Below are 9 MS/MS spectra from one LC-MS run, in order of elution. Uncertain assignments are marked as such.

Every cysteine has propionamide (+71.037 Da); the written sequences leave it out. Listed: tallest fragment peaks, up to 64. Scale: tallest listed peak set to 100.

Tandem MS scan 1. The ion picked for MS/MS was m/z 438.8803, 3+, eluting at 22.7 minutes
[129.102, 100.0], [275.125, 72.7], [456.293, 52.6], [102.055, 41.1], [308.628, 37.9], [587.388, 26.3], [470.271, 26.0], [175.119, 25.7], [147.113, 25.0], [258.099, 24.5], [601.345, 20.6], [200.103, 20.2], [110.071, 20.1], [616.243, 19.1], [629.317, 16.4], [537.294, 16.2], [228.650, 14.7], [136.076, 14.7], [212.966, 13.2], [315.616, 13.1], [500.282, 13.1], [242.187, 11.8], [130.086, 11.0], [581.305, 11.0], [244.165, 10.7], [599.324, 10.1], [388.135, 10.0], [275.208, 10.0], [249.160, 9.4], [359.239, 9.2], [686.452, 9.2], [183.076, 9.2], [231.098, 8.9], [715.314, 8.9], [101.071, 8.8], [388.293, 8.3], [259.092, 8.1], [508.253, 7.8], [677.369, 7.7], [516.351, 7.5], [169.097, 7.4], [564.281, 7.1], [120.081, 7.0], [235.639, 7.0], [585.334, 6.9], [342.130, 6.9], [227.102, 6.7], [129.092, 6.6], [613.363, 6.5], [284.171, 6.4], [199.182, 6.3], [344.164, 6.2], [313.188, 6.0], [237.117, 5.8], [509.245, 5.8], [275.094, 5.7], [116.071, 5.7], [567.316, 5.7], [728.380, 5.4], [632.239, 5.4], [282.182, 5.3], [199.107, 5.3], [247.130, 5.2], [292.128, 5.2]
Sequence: EEEDIVGPMPAK (confidence 40%)
Assignments: y(1)-H2O = 129.102; a(1) = 102.055; y(1) = 147.113; b(5) = 616.243; y(1)-NH3 = 130.086; b(3) = 388.135; a(2) = 231.098; b(6) = 715.314; b(2) = 259.092

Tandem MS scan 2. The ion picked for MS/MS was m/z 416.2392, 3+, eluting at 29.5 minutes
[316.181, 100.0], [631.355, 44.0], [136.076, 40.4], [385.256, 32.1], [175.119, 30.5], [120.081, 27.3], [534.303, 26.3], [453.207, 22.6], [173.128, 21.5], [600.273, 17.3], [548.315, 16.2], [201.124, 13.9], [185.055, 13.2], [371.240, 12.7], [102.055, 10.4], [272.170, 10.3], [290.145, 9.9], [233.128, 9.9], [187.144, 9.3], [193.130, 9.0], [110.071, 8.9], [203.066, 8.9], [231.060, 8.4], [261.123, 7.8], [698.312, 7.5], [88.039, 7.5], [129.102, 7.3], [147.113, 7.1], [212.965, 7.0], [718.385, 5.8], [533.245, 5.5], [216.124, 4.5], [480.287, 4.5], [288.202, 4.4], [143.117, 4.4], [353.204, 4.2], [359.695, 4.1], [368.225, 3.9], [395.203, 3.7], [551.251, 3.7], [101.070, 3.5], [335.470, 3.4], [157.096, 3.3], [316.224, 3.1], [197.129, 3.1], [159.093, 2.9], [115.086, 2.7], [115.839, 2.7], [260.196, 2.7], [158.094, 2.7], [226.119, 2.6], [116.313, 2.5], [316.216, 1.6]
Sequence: unidentified

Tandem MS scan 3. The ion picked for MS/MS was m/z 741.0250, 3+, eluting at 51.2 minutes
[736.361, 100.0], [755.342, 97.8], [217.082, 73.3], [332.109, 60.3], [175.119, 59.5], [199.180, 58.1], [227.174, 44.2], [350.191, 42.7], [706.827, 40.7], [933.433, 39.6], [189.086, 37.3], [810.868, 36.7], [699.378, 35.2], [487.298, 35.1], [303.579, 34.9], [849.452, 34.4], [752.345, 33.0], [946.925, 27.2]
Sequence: no reliable match

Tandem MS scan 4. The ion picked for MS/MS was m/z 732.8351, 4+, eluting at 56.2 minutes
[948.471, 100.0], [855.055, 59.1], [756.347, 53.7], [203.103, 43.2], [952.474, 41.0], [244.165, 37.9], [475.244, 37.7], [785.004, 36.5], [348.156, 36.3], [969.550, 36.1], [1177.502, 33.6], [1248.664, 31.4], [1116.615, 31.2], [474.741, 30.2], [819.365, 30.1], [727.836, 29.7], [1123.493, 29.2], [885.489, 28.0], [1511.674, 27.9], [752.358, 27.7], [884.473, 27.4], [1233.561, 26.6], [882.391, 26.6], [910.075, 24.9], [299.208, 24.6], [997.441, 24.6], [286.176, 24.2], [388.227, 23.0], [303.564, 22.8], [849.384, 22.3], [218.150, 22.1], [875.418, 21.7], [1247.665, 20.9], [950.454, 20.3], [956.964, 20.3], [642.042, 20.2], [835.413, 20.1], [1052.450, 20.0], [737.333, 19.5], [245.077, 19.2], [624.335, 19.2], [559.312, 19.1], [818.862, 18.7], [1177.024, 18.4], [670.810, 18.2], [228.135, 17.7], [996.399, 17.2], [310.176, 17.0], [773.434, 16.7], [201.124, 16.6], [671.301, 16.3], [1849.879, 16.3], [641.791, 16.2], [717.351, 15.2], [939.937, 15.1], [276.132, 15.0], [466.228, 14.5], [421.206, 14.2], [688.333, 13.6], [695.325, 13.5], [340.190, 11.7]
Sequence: TTYPIDETMIHN(deam)GPPHSSNFGYSYAK (confidence 85%)
Protein: GDP-L-fucose synthase (GFUS, A0A3Q1M2A1); Position in protein: 218-243
Assignments: y(23)+++ = 855.055; y(14)++ = 756.347; b(2) = 203.103; y(21)+++ = 785.004; b(3)-H2O = 348.156; y(13)++ = 727.836; y(10) = 1123.493; y(14) = 1511.674; y(22)++ = 1233.561; y(16)++ = 882.391; y(2) = 218.150; y(7) = 835.413; b(9) = 1052.450; y(21)++ = 1177.024; y(12)-NH3++ = 670.810; y(2)-NH3 = 201.124; y(6)-NH3 = 671.301; y(8)-H2O++ = 466.228; y(6) = 688.333

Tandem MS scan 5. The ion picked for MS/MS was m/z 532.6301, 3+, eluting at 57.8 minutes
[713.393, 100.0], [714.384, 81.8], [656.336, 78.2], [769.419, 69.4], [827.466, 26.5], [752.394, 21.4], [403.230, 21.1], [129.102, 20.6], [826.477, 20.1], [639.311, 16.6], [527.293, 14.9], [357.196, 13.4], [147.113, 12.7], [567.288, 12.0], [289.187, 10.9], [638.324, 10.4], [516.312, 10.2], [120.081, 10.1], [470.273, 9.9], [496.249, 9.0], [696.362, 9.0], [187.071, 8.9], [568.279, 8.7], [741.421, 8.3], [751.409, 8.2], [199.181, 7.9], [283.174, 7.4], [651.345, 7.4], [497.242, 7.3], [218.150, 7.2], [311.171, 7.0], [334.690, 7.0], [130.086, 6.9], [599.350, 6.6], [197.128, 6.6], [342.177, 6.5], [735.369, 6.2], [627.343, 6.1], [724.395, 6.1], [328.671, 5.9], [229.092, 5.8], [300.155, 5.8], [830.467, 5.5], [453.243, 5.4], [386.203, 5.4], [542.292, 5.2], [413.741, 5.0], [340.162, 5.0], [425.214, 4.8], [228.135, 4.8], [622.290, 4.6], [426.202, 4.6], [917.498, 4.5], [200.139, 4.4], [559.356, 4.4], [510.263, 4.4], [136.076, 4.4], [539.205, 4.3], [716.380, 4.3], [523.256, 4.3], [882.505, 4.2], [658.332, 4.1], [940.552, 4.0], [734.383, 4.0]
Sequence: no peptide assigned

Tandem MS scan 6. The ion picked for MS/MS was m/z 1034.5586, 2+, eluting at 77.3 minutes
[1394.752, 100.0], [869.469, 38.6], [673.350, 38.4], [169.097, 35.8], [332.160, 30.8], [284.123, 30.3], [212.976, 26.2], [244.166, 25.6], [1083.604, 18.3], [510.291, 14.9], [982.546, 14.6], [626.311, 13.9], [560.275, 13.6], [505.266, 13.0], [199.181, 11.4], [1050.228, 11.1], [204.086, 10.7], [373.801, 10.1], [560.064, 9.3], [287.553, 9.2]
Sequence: LLDPAYPDVTLPLNSDVPK via the M+1 peak (confidence 90%)
Protein: Ubiquitin conjugation factor E4 (UBE4B, A6QNS2); Position in protein: 917-935
Assignments: y(13) = 1394.752; y(8) = 869.469; b(6) = 673.350; internal PA = 169.097; internal PAY = 332.160; internal DPA = 284.123; y(2) = 244.166; y(10) = 1083.604; b(5) = 510.291; y(9) = 982.546; internal PLNSDV = 626.311; a(2) = 199.181

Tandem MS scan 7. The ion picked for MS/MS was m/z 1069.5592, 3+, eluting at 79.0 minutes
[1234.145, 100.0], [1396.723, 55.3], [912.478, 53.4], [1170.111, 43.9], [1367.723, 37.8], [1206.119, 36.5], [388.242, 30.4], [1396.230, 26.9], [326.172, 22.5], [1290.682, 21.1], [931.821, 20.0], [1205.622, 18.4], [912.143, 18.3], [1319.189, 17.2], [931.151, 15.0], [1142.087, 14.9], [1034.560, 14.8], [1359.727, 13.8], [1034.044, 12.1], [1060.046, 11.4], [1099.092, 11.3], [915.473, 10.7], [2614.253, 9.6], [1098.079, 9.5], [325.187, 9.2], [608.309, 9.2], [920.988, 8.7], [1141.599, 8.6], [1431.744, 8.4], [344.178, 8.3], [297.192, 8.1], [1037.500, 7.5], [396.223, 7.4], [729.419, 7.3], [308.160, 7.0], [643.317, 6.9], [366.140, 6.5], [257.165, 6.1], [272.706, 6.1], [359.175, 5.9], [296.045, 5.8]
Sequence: ETLAGPGLGAGSGAGAVAQLGQVLVQEEAADGRR via the M+1 peak (confidence 90%)
Protein: RNA-directed DNA polymerase (EXOC3L2, A0AAA9RVT1); Position in protein: 244-277
Assignments: y(26)++ = 1234.145; y(30)++ 13C = 1396.723; y(24)++ = 1170.111; y(29)++ = 1367.723; y(25)++ 13C = 1206.119; y(3) = 388.242; y(30)++ = 1396.230; b(3)-H2O = 326.172; y(27)++ = 1290.682; y(25)++ = 1205.622; y(28)++ = 1319.189; y(20)++ = 1034.044; y(22)++ = 1098.079; internal GPGL = 325.187; b(7)-H2O = 608.309; y(23)++ = 1141.599; y(31)++ = 1431.744; b(3) = 344.178; internal PGLGA = 396.223

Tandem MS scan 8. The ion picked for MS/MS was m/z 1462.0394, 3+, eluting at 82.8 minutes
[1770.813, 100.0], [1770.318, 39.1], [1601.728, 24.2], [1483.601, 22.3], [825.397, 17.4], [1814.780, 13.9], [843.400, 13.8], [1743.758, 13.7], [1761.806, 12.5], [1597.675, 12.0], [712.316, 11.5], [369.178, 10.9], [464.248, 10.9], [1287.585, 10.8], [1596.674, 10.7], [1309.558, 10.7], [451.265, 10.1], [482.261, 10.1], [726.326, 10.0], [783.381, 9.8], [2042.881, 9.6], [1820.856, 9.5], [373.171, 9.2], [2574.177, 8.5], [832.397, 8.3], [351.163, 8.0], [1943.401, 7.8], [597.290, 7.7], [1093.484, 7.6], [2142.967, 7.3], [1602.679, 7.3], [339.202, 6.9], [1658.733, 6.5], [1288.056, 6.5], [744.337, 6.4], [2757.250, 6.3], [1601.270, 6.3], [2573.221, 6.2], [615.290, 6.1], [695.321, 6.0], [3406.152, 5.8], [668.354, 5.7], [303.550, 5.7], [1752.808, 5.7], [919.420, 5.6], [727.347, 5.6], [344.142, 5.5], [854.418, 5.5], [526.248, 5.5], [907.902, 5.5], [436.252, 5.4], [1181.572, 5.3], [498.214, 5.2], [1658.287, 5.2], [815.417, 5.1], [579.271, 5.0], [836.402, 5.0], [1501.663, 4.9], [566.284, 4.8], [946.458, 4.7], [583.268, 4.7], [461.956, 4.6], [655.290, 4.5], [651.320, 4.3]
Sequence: ELGSIDEVPQISLEDALSSQEVEVAFICSESSSHEDYIR via the M+2 peak (confidence 55%); else ELGSIDEVPQISLEDALSSQ(deam)EVEVAFICSESSSHEDYIR via the M+1 peak (confidence 35%)
Protein: Biliverdin reductase A (BLVRA, A0AAA9T1Q1); Position in protein: 71-109
Assignments, assuming the first: y(31)++ 13C = 1770.813; y(31)++ = 1770.318; y(12) = 1483.601; b(8)-H2O = 825.397; y(15) = 1814.780; b(8) = 843.400; y(14) = 1743.758; y(31)-NH3++ = 1761.806; y(13) 13C = 1597.675; b(4)-H2O = 369.178; y(13) = 1596.674; y(11) = 1309.558; y(3) = 451.265; b(5)-H2O = 482.261; b(7)-H2O = 726.326; y(17) = 2042.881; internal GSID = 373.171; y(6) = 832.397; b(6)-H2O = 597.290; y(9) = 1093.484; internal PQI = 339.202; b(7) = 744.337; y(24) = 2757.250; b(6) = 615.290; y(5) = 695.321; internal PQISLE = 668.354; y(7) = 919.420; internal DEV = 344.142; y(15)++ = 907.902; y(4) = 566.284; y(11)++ = 655.290

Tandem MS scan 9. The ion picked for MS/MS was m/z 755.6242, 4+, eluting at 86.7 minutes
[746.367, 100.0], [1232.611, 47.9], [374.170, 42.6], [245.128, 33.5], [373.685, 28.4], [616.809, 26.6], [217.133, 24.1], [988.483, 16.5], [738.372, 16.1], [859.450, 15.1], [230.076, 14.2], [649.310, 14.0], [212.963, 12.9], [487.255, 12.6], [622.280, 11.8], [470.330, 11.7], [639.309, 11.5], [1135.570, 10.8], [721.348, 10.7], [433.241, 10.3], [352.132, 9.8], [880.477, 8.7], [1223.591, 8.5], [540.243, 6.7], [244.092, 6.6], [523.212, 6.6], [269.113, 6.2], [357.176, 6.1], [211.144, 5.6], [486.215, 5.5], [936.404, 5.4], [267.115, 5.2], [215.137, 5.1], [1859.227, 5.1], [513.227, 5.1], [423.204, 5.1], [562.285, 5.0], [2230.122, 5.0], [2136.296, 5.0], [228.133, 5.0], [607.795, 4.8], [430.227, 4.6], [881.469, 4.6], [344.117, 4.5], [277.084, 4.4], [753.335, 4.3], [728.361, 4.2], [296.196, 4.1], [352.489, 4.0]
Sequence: DNNPVVVLENELMYGVPFELPSEAQSK via the M+1 peak (confidence 98%)
Protein: Pyruvate dehydrogenase E1 component subunit beta, mitochondrial (PDHB, P11966); Position in protein: 193-219
Assignments: y(7) = 746.367; y(11) = 1232.611; internal ELM = 374.170; internal LM = 245.128; y(7)++ = 373.685; y(11)++ = 616.809; y(9) = 988.483; b(7) = 738.372; y(8) = 859.450; b(2) = 230.076; y(6) = 649.310; internal PFEL = 487.255; b(6)-NH3 = 622.280; b(6) = 639.309; y(10) = 1135.570; b(7)-NH3 = 721.348; y(4) = 433.241; internal MYG = 352.132; b(11) = 1223.591; b(5) = 540.243; internal EN = 244.092; b(5)-NH3 = 523.212; internal LEN = 357.176; internal LP = 211.144; internal LENE = 486.215; internal PSEAQ = 513.227; y(5) = 562.285; y(11)-H2O++ = 607.795; y(8)++ = 430.227; b(3) = 344.117; y(7)-H2O = 728.361; internal PVV = 296.196

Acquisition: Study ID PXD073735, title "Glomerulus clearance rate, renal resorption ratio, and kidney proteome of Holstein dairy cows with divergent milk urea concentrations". Species of origin: Bos taurus. Recorded for this sample: strain: German Holstein; material: kidney cortex and medulla; medium: total mixed ration, 15% crude protein. Peptides were generated by digestion with trypsin. The mass spectrometer was Q Exactive HF.